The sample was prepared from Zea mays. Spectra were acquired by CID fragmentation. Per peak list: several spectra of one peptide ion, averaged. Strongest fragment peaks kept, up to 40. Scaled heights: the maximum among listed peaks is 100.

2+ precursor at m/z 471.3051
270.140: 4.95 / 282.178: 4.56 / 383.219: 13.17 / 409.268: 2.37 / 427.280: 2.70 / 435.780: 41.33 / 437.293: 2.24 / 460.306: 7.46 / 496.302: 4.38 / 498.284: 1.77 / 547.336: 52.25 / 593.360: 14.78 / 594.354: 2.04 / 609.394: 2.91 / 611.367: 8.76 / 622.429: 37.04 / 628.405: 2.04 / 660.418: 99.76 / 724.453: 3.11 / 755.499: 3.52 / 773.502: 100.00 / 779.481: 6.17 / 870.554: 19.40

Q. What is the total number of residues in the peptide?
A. Number of residues: 9.

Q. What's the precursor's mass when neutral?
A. 940.596 Da, found by subtracting 1.00728 from the m/z and multiplying the difference by 2.

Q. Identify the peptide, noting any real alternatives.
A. APLISSLLK
Estimated confidence: firm, 99%
Also possible: -

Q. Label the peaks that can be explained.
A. b3 = 282.178 | y8^2 = 435.780 | y4 = 460.306 | int. PLISS = 498.284 | y5 = 547.336 | int. PLISSL = 611.367 | y6 = 660.418 | y7-H2O = 755.499 | y7 = 773.502 | y8 = 870.554